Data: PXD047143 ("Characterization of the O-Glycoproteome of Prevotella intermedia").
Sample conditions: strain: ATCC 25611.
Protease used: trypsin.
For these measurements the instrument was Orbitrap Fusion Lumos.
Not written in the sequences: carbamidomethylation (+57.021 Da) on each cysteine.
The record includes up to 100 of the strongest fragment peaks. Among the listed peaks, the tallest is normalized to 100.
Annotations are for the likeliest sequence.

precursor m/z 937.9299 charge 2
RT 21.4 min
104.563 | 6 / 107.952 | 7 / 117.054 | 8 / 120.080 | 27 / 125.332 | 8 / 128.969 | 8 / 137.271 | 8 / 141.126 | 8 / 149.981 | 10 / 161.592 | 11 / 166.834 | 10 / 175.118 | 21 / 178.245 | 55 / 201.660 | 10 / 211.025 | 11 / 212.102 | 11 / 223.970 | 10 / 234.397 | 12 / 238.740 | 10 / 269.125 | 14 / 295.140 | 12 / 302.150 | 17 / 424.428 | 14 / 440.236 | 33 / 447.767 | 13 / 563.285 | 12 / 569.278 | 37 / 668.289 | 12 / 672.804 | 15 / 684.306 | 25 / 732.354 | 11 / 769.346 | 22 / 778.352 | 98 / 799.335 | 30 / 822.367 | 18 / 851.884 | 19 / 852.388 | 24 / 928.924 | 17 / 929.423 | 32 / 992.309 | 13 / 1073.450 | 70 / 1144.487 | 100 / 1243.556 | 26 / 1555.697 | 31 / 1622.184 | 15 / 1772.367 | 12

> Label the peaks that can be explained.
ion	m/z
y1 +R	175.118
y4 +HGA	440.236
y5 +E	569.278
y6 +D	684.306
y7 +D	799.335
y9 +HH	1073.450
y10 +A	1144.487
y11 +V	1243.556
y12^2 +T	672.804
y14 +PN	1555.697
y14^2	778.352
y15^2 +F	851.884
y14-H2O^2	769.346
b3-H2O	302.150
p-H2O^2	928.924
p-NH3^2	929.423
PN internal	212.102
imm. F	120.080
y15^2 13C	852.388

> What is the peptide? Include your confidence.
- ATFPNTVAHHDDEHGAR 0.99

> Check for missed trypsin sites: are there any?
Missed cleavages: none.

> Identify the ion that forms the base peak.
The ion observed at m/z 1144.487 is y10. It represents the last 10 residues (AHHDDEHGAR), charge 1+.

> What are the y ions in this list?
y1, y4, y5, y6, y7, y9, y10, y11, y12, y14 and y15.

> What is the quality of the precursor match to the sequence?
Theoretical m/z 937.9301; mass error -0.2 ppm.